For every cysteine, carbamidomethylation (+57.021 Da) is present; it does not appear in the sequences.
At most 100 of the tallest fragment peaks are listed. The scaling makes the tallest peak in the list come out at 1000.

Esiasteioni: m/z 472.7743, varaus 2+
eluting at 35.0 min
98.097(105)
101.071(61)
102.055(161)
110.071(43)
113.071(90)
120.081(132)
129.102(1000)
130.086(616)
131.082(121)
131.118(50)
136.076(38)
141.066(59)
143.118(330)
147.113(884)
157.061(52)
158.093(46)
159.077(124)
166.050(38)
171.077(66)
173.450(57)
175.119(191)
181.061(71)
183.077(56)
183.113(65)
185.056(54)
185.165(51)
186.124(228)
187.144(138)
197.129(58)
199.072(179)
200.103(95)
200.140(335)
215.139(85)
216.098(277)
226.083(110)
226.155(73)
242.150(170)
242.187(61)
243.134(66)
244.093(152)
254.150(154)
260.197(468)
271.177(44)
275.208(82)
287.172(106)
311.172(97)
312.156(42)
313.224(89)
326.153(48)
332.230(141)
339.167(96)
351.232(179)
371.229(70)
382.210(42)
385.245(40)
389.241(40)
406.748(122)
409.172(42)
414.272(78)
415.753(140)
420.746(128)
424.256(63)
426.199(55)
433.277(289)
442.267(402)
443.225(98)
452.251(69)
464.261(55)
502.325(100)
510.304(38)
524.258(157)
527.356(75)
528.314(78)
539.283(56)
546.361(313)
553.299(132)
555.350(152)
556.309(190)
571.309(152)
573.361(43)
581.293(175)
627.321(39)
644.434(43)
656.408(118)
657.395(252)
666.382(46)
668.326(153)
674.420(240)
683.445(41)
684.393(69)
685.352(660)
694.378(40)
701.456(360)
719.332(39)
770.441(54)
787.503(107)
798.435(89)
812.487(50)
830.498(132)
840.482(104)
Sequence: KANIEELK - uncertain, 55%; alternatively NEKEIAIK - outside chance, 20%; alternatively KALEENLK - outside chance, 5%
More than one sequence is compatible with the scan.
Ions assigned, taking the likeliest candidate: immonium E at 102.055; y1-H2O at 129.102; y1-NH3 at 130.086; y1 at 147.113; b2-NH3 at 183.113; b2 at 200.140; y2-H2O at 242.187; y2 at 260.197; y3-H2O at 371.229; y3 at 389.241; precursor-NH3++ at 464.261; a5 at 528.314; b5-NH3 at 539.283; b5 at 556.309; b6-NH3 at 668.326; b6 at 685.352; a7 at 770.441; b7 at 798.435
Apparently also in the isolation window: GTIQLTGKK (2+, m/z 473.29): b2 at 159.077; y2 at 275.208; y3 at 332.230; y4 at 433.277; y5 at 546.361; y6 at 674.420; y7 at 787.503

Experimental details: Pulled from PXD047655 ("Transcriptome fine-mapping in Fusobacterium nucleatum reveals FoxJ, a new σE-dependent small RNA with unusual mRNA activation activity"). Material from Fusobacterium nucleatum subsp. nucleatum ATCC 23726 was analysed. Recorded for this sample: strain: ATCC 23726; material: cells; genome: NZ_CP028109.1. Peptides were generated by digestion with trypsin. The spectra come from Orbitrap Fusion, and fragmentation was by HCD.